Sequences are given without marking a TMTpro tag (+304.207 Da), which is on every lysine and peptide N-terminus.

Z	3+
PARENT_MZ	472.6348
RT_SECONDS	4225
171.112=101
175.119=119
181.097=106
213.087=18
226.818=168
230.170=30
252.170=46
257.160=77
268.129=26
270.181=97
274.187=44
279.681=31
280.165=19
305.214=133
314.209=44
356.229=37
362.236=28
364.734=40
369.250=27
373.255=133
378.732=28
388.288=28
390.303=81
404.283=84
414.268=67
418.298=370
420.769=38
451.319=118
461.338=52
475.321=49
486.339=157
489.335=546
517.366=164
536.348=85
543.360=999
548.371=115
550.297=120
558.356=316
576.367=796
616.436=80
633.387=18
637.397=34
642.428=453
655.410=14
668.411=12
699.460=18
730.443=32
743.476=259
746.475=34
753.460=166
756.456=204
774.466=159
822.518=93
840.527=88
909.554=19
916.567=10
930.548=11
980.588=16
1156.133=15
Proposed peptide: LASPTVGLVVR [0.99]
PTMs: only the fixed ones; Formula: C58[13C]7H115N15[15N]2O17; Mass error: -0.5 ppm; Share of listed intensity explained: 77%; Bonds covered: 10 of 10; Taxon: Bdellovibrio bacteriovorus; Measured neutral mass: 1414.883 Da; Order not fixed by the main ion series: none
Fragment ions:
  175.119 y1
  274.187 y2
  373.255 y3
  486.339 y4
  543.360 y5
  642.428 y6
  743.476 y7
  840.527 y8
  420.769 y8++
  418.298 b1
  489.335 b2
  576.367 b3
  774.466 b5
  930.548 b7
  257.160 y2-NH3
  356.229 y3-NH3
  822.518 y8-H2O
  909.554 y9-H2O
  980.588 y10-H2O
  558.356 b3-H2O
  655.410 b4-H2O
  756.456 b5-H2O
  390.303 a1
  461.338 a2
  548.371 a3
  746.475 a5
  171.112 int GL
  270.181 int VGL
  369.250 int VGLV
  305.214 tag ion

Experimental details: The sample was taken from Bdellovibrio bacteriovorus HD100. Sample conditions: strain: HD100 and K-12 MG1655; material: cell pellet; genotype: wild type; medium: Ca/HEPES buffer. The enzyme used for digestion was trypsin. The mass spectrometer used for acquisition was Orbitrap Fusion Lumos.